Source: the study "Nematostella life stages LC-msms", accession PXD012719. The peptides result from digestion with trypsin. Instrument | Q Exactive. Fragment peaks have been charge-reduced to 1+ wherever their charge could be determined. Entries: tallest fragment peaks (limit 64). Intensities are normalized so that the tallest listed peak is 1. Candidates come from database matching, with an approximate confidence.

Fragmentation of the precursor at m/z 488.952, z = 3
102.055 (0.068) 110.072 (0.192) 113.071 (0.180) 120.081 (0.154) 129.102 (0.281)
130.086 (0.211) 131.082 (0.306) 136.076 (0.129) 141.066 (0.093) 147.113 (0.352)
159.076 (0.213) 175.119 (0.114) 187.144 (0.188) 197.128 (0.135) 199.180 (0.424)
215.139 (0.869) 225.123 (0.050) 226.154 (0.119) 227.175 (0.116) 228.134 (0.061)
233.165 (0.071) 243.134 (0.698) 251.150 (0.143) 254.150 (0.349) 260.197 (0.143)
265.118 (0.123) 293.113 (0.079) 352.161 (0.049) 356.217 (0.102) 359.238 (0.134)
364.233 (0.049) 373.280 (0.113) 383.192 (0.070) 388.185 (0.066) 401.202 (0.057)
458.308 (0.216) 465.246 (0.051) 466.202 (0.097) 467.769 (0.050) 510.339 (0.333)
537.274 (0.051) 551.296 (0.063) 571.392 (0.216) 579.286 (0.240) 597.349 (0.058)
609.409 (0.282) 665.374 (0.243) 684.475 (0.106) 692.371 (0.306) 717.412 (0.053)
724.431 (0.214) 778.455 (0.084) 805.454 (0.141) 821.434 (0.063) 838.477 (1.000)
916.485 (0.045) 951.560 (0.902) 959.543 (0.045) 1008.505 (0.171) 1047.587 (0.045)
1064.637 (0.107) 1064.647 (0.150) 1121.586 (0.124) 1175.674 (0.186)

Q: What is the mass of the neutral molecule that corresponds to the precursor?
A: The neutral mass is 1463.834 Da, from (m/z − 1.00728) × 3.

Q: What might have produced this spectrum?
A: GTIEIINDVHLIK (prob. 0.99)

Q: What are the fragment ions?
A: 147.113 y(1) | 260.197 y(2) | 373.280 y(3) | 187.144 y(3)++ | 510.339 y(4) | 609.409 y(5) | 724.431 y(6) | 838.477 y(7) | 951.560 y(8) | 1064.647 y(9) | 597.349 y(10)++ | 159.076 b(2) | 401.202 b(4) | 129.102 y(1)-H2O | 130.086 y(1)-NH3 | 467.769 y(8)-NH3++ | 1175.674 y(10)-H2O | 141.066 b(2)-H2O | 254.150 b(3)-H2O | 383.192 b(4)-H2O | 131.082 a(2) | 197.128 internal-TI-H2O | 199.180 internal-II-CO | 215.139 internal-TI | 225.123 internal-IE-H2O | 227.175 internal-II | 228.134 internal-IN | 243.134 internal-IE | 251.150 internal-HL | 352.161 internal-DVH | 356.217 internal-IEI | 364.233 internal-HLI | 465.246 internal-DVHL | 466.202 internal-NDVH | 102.055 immonium E | 110.072 immonium H